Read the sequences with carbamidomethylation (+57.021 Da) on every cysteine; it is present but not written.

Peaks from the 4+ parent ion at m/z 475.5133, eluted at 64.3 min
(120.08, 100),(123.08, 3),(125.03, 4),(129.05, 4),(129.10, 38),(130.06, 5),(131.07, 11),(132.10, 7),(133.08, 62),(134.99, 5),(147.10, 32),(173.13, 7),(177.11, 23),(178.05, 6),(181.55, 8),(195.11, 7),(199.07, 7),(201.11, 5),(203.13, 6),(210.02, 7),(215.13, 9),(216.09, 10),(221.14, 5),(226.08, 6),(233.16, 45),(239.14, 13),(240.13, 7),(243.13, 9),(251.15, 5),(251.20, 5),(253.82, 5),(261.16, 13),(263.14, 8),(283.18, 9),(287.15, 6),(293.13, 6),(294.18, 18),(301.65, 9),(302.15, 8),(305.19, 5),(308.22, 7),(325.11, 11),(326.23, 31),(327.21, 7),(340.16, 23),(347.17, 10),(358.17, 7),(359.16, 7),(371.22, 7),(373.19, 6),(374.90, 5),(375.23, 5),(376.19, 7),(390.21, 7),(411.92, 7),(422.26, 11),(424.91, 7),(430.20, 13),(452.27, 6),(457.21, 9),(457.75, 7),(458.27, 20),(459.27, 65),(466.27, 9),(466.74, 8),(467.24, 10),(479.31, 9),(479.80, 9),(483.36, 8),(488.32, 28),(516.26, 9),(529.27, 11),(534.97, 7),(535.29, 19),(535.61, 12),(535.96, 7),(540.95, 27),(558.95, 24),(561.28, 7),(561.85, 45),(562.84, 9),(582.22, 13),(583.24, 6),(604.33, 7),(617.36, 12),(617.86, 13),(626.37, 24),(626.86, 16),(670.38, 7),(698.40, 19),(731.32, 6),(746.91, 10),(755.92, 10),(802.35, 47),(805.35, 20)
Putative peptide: FIENGSEFAQKLLKKF (very high)
Mass error: -3.2 ppm
Intensity explained: 29%
Cleavages seen: 8 of 15
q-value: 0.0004
Source protein: Extracellular glycoprotein lacritin (LACRT, Q9GZZ8)
Order not fixed by the main ion series: F1-I2, G5-S6, A9-L13, K15-F16
Assignments: 294.18 y2, 422.26 y3, 488.32 y8 2+, 561.85 y9 2+, 374.90 y9 3+, 626.37 y10 2+, 698.40 y12 2+, 261.16 b2, 390.21 b3, 535.96 b14 3+, 203.13 y3-NH3 2+, 479.80 y8-NH3 2+, 617.36 y10-H2O 2+, 617.86 y10-NH3 2+, 746.91 y13-NH3 2+, 233.16 a2, 483.36 int KLLK, 120.08 immonium F

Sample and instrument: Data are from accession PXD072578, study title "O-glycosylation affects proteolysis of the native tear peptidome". Species: Homo sapiens. Conditions of this sample: material: tear fluid; extract: endogenous peptides (10 kDa filtrate). Take into account that no protease digestion was applied to these peptides. The peptide ions were fragmented by HCD; the mass spectrometer was Orbitrap Eclipse.